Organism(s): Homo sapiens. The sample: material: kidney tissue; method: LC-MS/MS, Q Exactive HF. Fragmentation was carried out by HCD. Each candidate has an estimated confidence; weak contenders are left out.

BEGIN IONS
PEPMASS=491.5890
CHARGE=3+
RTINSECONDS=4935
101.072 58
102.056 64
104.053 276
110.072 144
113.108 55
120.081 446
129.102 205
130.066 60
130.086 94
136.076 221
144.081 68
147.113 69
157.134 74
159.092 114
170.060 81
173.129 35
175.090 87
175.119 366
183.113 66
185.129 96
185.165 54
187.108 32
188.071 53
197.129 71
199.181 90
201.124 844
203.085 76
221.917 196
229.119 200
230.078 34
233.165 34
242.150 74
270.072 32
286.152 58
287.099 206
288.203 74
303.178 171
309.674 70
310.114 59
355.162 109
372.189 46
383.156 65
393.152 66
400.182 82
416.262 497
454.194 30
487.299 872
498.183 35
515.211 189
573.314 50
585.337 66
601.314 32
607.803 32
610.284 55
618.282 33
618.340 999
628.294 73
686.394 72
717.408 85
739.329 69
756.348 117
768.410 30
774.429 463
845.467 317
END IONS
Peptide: DLGNDLAGVMALQR (confidence 0.99)
Mods: none
Precursor error: -0.1 ppm
Matched intensity: 70%
Backbone bonds with an ion: 11 of 13
Measured neutral mass: 1471.745 Da
Assignments:
101.072  imm Q
104.053  imm M
157.134  internal-LA-CO
175.090  internal-MA-CO
175.119  y1
185.129  internal-LA
201.124  a2
203.085  internal-MA
229.119  b2
230.078  internal-ND
242.150  internal-LQ
286.152  y2-NH3
287.099  internal-GND
303.178  y2
309.674  y5^2
372.189  a4
383.156  b4-NH3
400.182  b4
416.262  y3
487.299  y4
498.183  b5-NH3
515.211  b5
601.314  y5-NH3
610.284  b6-H2O
618.340  y5
628.294  b6
717.408  y6
739.329  b8-NH3
756.348  b8
774.429  y7
845.467  y8